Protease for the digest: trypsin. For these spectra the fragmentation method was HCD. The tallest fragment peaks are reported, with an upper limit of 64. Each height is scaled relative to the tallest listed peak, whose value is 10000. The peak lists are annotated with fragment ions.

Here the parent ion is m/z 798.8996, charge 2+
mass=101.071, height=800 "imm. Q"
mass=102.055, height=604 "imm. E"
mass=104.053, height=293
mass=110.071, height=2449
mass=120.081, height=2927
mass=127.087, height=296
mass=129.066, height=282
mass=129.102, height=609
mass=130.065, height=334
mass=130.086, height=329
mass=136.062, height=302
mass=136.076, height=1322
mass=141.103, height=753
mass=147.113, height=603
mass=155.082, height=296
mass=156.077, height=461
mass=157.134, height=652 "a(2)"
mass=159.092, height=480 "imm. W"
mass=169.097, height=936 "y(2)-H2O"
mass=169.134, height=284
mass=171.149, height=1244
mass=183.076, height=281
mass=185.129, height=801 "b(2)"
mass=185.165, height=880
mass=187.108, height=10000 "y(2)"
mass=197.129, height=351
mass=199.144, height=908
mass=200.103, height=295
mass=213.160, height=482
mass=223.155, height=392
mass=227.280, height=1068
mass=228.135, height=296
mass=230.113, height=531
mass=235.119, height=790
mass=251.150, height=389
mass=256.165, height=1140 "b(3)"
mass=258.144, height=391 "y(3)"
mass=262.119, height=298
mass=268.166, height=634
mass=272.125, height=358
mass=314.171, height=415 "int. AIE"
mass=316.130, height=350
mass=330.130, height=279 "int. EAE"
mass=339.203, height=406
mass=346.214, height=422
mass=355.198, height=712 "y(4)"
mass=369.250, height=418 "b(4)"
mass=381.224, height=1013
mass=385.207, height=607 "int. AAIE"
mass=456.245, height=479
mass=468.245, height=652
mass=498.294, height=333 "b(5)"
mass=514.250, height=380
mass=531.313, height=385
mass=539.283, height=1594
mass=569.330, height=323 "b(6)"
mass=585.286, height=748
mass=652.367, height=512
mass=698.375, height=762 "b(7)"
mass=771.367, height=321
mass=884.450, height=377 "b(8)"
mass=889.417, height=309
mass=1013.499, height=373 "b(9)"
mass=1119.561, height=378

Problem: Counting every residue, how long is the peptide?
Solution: 15 residues long.

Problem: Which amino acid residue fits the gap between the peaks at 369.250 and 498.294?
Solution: Between the peaks lies a gap of 129.044, matching glutamate (E), for which the residue mass is 129.043.

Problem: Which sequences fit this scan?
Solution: LAAIEAEWETQPAPA
Estimated confidence: firm

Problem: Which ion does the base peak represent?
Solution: Ion y(2) is the peak at m/z 187.108: the last 2 residues (PA), charge 1+.

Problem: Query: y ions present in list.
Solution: y2, y3 and y4.